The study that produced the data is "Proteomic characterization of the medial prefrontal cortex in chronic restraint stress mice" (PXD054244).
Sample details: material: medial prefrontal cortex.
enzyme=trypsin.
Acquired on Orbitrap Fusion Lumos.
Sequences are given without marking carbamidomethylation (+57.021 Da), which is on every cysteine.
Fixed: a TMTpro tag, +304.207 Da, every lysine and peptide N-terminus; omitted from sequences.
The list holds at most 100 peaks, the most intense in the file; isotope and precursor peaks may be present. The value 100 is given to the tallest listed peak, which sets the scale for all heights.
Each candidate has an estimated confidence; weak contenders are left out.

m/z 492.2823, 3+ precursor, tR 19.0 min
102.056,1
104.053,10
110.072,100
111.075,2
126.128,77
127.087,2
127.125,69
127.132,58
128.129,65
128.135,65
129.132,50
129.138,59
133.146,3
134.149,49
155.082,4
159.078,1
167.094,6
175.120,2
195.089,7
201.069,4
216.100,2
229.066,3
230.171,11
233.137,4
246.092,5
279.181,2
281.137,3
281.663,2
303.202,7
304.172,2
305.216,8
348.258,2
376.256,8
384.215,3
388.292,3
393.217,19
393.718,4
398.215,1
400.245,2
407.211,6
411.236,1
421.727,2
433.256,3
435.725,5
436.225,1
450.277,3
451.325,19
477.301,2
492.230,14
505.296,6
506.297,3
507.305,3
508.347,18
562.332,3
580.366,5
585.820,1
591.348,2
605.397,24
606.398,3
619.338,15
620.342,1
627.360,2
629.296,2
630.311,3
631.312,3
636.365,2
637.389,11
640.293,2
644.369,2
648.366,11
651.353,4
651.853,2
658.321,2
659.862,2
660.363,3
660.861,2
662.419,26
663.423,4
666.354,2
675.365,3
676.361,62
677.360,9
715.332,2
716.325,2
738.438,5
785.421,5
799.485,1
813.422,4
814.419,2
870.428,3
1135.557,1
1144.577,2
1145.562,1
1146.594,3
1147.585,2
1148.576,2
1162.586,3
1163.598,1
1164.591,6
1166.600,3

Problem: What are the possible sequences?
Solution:
1) AEGGGHGPGK	99%

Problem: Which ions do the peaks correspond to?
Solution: 102.056 E immonium, 110.072 H immonium, 111.075 H immonium M+1, 126.128 reporter ion, 127.087 GP-CO internal, 127.125 reporter ion, 127.132 reporter ion, 128.129 reporter ion, 128.135 reporter ion, 129.132 reporter ion, 129.138 reporter ion, 133.146 reporter ion, 134.149 reporter ion, 155.082 GP internal, 167.094 GH-CO internal, 195.089 GH internal, 303.202 y3++, 305.216 cleaved tag, 348.258 a1+, 376.256 b1+, 398.215 b6-H2O++, 400.245 y5++, 407.211 b6++, 435.725 b7++, 436.225 b7++ M+1, 451.325 y1+, 477.301 a2+, 505.296 b2+, 506.297 b2+ M+1, 508.347 y2+, 591.348 a4+, 605.397 y3+, 606.398 y3+ M+1, 619.338 b4+, 620.342 b4+ M+1, 648.366 a5+, 662.419 y4+, 663.423 y4+ M+1, 676.361 b5+, 677.360 b5+ M+1, 785.421 a6+, 799.485 y5+, 813.422 b6+, 814.419 b6+ M+1, 870.428 b7+

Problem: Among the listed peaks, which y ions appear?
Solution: y1, y2, y3, y4 and y5.

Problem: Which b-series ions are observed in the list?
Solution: b1, b2, b4, b5, b6 and b7.